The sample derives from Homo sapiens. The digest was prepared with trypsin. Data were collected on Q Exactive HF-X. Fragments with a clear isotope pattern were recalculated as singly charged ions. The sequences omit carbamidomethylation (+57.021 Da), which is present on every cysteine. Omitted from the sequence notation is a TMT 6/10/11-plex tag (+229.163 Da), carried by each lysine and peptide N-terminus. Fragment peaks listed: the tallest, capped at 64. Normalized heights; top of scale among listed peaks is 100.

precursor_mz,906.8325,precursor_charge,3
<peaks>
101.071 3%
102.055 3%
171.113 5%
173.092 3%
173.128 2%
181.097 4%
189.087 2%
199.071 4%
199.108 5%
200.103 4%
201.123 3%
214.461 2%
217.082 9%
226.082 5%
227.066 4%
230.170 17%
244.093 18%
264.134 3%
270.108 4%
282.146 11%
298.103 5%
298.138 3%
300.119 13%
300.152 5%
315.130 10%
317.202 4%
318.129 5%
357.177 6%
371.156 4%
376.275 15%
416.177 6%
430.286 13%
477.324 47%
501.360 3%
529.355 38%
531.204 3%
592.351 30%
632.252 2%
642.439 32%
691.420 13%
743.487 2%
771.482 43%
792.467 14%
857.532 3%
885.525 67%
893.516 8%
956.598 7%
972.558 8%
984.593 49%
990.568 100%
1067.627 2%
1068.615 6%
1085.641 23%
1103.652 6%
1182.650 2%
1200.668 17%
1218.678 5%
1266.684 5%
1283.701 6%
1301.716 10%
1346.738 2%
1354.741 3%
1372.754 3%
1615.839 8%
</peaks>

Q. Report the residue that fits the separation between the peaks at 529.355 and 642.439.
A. The distance between the peaks is 113.084, which fits the residue mass of leucine or isoleucine (L/I), 113.084.

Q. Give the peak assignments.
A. 376.275 y1 +K, 477.324 y2 +T, 592.351 y3 +D, 691.420 y4 +V, 792.467 y5 +T, 893.516 y6 +T, 990.568 y7 +P, 1103.652 y8 +I, 1218.678 y9 +D, 1346.738 y10 +Q, 317.202 b1 +S, 430.286 b2 +L, 529.355 b3 +V, 642.439 b4 +L, 771.482 b5 +E, 885.525 b6 +N, 984.593 b7 +V, 1085.641 b8 +T, 1200.668 b9 +D, 1301.716 b10 +T, 1372.754 b11 +A, 1615.839 b13 +QD, 972.558 y7-H2O, 1067.627 b8-H2O, 1068.615 b8-NH3, 1182.650 b9-H2O, 1283.701 b10-H2O, 1354.741 b11-H2O, 501.360 a3, 743.487 a5, 857.532 a6, 956.598 a7, 171.113 int(PT-CO), 173.092 int(TA), 173.128 int(VT-CO), 181.097 int(PT-H2O), 189.087 int(TD-CO), 199.071 int(TD-H2O), 199.108 int(PT), 200.103 int(AQ), 201.123 int(VT), 217.082 int(TD), 226.082 int(EN-H2O), 244.093 int(EN), 300.119 int(TDT-H2O), 315.130 int(AQD), 318.129 int(TDT), 357.177 int(LEN), 416.177 int(DTAQ), 101.071 imm(Q), 102.055 imm(E), 230.170 whole tag

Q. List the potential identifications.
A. SLVLENVTDTAQDIPTTVDTK
Estimated probability: 0.99

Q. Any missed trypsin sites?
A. The peptide contains none.

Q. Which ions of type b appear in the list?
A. b1, b2, b3, b4, b5, b6, b7, b8, b9, b10, b11 and b13.